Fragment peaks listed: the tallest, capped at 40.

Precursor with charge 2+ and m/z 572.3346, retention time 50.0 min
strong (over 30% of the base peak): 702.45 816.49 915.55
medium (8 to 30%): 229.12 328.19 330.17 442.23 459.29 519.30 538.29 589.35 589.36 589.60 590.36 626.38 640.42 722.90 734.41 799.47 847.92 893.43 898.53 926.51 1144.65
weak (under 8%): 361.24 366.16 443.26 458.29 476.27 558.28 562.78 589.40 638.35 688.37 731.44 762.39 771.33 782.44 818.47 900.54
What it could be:
1) DIVNILDTIK - 0.99
Formula: C51H90N12O17; Calculated monoisotopic mass: 1142.6547 Da; Intensity explained: 57%; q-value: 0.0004; From protein: NADH:ubiquinone oxidoreductase 24 kD subunit (CHLRE_10g450400v5, Q6V9B3); Position in protein: 221-230; Species: Chlamydomonas reinhardtii; Precursor neutral mass: 1142.655 Da; Residues whose order the peaks leave open: D1-I2, T8-K10
Annotation:
- 229.12: b2
- 328.19: b3
- 361.24: y3
- 442.23: b4
- 443.26: int ILDT
- 458.29: y8(2+)
- 476.27: y4
- 538.29: b5-NH3
- 589.36: y5
- 702.45: y6
- 799.47: y7-NH3
- 816.49: y7
- 898.53: y8-NH3
- 915.55: y8

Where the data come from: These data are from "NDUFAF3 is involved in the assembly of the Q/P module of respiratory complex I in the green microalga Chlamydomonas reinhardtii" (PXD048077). The origin of the sample is Chlamydomonas reinhardtii. The sample: material: purified mitochondria; extract: immunoprecipitation eluate. Proteins were digested with trypsin. Instrument | Q Exactive.